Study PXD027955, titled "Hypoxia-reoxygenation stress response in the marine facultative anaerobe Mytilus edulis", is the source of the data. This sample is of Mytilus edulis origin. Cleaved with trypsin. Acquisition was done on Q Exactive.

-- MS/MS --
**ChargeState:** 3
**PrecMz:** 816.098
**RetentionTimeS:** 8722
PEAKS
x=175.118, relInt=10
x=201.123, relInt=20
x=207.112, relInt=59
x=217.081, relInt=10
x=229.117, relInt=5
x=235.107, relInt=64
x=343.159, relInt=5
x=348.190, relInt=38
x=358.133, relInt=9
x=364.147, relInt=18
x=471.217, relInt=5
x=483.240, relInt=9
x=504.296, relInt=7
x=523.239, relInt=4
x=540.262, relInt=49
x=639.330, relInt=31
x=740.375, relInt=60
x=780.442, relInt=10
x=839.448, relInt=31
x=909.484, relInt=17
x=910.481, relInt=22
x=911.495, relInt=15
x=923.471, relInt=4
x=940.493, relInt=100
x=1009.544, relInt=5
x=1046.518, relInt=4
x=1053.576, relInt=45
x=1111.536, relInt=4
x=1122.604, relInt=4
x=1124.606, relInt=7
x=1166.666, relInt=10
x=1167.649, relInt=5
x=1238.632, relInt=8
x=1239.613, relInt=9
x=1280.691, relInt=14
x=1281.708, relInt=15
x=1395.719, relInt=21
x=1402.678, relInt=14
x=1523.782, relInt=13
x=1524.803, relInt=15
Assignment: SFLLSEFVQDNLITVTVGGGGHR [very high, 99%]
Elemental formula: C109H172N30O34
Protein's organism: Mytilus edulis
Residues whose order the peaks leave open: S1-F2, L4-V8, G19-H22
Peak labels: y1 175.118, internal LS 201.123, a2 207.112, internal SE 217.081, b2 235.107, internal VQD 343.159, b3 348.190, internal QDN 358.133, internal SEF 364.147, internal QDNL 471.217, y5 483.240, y6-NH3 523.239, y6 540.262, y7 639.330, y8 740.375, y9 839.448, y10 940.493, y11 1053.576, y12 1166.666, y13 1280.691, y14 1395.719, y15 1523.782